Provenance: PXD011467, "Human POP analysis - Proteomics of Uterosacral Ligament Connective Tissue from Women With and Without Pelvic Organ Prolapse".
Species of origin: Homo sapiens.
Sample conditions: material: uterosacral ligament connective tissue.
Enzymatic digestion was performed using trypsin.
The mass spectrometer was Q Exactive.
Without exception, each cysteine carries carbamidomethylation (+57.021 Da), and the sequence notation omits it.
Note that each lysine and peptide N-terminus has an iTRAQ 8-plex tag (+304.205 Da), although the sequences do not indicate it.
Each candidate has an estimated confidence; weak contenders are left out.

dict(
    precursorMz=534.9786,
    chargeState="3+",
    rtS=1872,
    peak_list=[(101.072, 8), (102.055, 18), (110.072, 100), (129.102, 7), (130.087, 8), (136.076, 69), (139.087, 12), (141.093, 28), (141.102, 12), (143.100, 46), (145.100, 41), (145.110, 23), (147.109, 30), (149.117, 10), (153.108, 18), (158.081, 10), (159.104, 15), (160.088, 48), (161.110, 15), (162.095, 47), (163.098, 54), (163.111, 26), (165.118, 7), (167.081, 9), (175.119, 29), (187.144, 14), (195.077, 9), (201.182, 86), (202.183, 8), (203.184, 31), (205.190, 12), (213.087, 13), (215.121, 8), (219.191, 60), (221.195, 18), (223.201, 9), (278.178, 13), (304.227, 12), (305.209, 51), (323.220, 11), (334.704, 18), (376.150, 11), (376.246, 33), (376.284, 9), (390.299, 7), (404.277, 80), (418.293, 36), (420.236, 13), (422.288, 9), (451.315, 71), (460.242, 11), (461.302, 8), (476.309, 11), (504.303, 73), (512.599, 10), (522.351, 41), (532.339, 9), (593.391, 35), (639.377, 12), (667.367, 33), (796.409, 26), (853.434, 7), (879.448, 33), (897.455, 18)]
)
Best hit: AQYETIAAK
Reliability: 99%
Formula: C58[13C]14H119N17[15N]2O21
Calculated monoisotopic mass: 1601.9238 Da
Precursor mass error: -6.1 ppm
Bonds covered: 8 of 8
Protein: Desmin (DES, P17661)
Protein positions: 279-287
Residues whose order the peaks leave open: none
Explained peaks: 101.072 [Imm-Q]; 102.055 [Imm-E]; 136.076 [Imm-Y]; 305.209 [tag ion]; 376.246 [b1]; 451.315 [y1]; 476.309 [a2]; 504.303 [b2]; 522.351 [y2]; 593.391 [y3]; 639.377 [a3]; 667.367 [b3]; 796.409 [b4]; 879.448 [b5-H2O]; 897.455 [b5]